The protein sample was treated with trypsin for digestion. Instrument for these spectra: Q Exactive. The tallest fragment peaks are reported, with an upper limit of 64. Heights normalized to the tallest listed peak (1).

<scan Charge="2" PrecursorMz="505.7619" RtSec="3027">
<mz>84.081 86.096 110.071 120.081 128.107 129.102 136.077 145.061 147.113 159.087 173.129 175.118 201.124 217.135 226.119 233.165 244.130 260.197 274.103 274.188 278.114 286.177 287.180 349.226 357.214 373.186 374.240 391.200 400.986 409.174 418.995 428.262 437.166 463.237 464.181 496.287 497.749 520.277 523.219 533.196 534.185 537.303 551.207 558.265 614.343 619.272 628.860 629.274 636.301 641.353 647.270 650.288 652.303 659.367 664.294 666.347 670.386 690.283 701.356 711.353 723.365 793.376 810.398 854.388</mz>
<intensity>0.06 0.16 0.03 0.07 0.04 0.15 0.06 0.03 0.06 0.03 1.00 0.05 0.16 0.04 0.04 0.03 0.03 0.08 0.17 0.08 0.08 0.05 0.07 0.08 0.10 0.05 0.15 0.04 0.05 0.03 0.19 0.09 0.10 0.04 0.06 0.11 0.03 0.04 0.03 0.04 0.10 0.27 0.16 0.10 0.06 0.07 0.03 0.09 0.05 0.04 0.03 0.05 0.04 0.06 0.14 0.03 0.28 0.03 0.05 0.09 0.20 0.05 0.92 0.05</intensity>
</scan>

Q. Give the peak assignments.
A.
- y1 +K, 147.113
- y2 +L, 260.197
- y3 +N, 374.240
- y4 +Y, 537.303
- y5 +E, 666.347
- y6 +G, 723.365
- y7 +S, 810.398
- b2 +SI, 201.124
- y1-H2O, 129.102
- y3-NH3, 357.214
- y4-NH3, 520.277
- y7-NH3, 793.376
- b6-H2O, 619.272
- a2, 173.129
- SG internal, 145.061
- SGE internal, 274.103
- YN internal, 278.114
- YNL internal, 391.200
- SGEY internal, 437.166
- GEYN internal, 464.181
- immonium K-NH3, 84.081
- immonium L/I, 86.096
- immonium Y, 136.077

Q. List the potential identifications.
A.
1. SISGEYNLK	0.99